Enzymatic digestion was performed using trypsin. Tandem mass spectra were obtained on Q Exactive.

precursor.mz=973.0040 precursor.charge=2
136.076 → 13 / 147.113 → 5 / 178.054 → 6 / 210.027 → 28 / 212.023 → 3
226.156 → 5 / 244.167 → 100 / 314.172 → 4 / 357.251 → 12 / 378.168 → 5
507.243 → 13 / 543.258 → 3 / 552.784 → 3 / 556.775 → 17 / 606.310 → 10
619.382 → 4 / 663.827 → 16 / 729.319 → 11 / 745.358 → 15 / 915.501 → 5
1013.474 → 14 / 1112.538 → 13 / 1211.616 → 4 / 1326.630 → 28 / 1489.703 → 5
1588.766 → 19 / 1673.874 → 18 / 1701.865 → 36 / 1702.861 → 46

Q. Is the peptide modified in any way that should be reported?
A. No modification to report.

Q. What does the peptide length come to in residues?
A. The peptide has 18 residues.

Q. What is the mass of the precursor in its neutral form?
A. 1943.993 Da. Working: subtract the proton mass 1.00728 from the m/z, then multiply by 2.

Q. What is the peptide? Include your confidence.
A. DRAAEADQGVVVDYVIPK [almost certain, 99%]

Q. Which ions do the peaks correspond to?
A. {"Y immonium": 136.076, "y1": 147.113, "y2-H2O": 226.156, "y2": 244.167, "int VVD": 314.172, "y3": 357.251, "int VDY": 378.168, "b10 2+": 507.243, "b5": 543.258, "b11 2+": 556.775, "b12 2+": 606.310, "y5": 619.382, "b13 2+": 663.827, "b7": 729.319, "b14 2+": 745.358, "y17 2+": 915.501, "b10": 1013.474, "b11": 1112.538, "b12": 1211.616, "b13": 1326.630, "b14": 1489.703, "b15": 1588.766, "y16": 1673.874, "b16": 1701.865, "b16 isotope": 1702.861}